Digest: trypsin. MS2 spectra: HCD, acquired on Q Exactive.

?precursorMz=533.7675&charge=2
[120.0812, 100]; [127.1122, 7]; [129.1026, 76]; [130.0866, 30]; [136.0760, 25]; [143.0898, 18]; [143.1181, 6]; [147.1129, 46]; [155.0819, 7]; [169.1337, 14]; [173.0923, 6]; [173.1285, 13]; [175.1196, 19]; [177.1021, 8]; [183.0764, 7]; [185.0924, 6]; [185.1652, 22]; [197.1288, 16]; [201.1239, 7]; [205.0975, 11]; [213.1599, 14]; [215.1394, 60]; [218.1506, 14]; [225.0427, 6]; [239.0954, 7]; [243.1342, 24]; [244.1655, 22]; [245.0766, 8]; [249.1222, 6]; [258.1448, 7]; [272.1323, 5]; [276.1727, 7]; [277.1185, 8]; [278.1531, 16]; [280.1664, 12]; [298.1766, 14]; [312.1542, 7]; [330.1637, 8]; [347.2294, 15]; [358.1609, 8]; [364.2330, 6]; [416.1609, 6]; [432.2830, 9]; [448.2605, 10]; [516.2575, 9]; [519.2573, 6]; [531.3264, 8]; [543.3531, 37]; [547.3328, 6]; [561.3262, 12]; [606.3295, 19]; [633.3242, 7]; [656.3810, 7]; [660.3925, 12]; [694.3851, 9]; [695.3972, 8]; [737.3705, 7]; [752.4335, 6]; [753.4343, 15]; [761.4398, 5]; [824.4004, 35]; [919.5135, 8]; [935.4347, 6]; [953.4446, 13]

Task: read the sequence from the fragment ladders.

The precursor's neutral mass is 1065.520 Da, given m/z 533.7675 and charge 2+.

Here is the y series, read from the C-terminus and starting from water plus a proton (19.018):
y1 147.1129: +128.0951 = K
y2 278.1531: +131.0402 = M
y4 448.2605: +170.1074 = maybe A + V, or G + L/I; order not shown
y6 606.3295: +158.0690 = maybe A + S, or G + T; order not shown
y7 737.3705: +131.0410 = M
y8 824.4004: +87.0299 = S
y9 953.4446: +129.0442 = E
Remaining mass between the last y ion and MH+: 113.08 = L/I

b-ion ladder, read starting at the N-terminus, from a single proton (1.007):
b2 243.1342: +242.1269 = maybe E + L/I, or K + N; order not shown
b3 330.1637: +87.0295 = S

Reading, N- to C-terminus: LESM(158.0690 Da)(170.1074 Da)MK (unresolved stretches are given as masses). Any L could be I.

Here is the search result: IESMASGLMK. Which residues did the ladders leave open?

Gap 158.0690 -> AS (158.069)
Gap 170.1074 -> GL (170.106)
Peptide mass: 1065.520 Da (calculated).

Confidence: 99%
What each peak is:
129.1026 y1-H2O+
130.0866 y1-NH3+
147.1129 y1+
215.1394 a2+
243.1342 b2+
258.1448 internal-SGL
278.1531 y2+
312.1542 b3-H2O+
330.1637 b3+
448.2605 y4+
606.3295 y6+
737.3705 y7+
824.4004 y8+
935.4347 y9-H2O+
953.4446 y9+